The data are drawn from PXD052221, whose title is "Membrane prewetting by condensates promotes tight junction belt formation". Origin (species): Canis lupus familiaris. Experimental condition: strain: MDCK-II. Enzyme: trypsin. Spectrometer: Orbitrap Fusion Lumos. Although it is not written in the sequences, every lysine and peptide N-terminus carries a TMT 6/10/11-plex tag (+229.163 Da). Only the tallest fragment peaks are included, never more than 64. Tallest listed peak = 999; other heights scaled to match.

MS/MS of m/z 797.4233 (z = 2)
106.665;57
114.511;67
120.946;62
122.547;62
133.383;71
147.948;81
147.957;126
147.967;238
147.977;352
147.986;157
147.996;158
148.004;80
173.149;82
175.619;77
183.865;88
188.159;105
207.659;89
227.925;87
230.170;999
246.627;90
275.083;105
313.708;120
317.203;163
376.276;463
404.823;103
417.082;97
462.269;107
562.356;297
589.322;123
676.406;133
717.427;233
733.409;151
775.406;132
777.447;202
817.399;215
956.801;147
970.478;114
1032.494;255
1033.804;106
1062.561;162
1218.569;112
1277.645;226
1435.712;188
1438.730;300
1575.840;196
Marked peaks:
y1 +K	376.276
y2 +W	562.356
y3 +N	676.406
y4 +T	777.447
y8	1062.561
y11 +GGT	1277.645
b1 +S	317.203
b5	589.322
b8 +GGN	817.399
b10 +TN	1032.494
b11 +W	1218.569
tag ion	230.170
Peptide: SGGTGGGNTNWK (very high, 99%)
PTMs: only the fixed ones | Formula: C62[13C]8H110N18[15N]2O22 | Theoretical neutral mass: 1592.8313 Da | Error: +0.5 ppm | Intensity explained: 44% | Bonds covered: 7 of 11 | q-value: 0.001 | Source protein: Replication protein A subunit (RPA1, A0A8P0TI45) | Precursor neutral mass: 1592.832 Da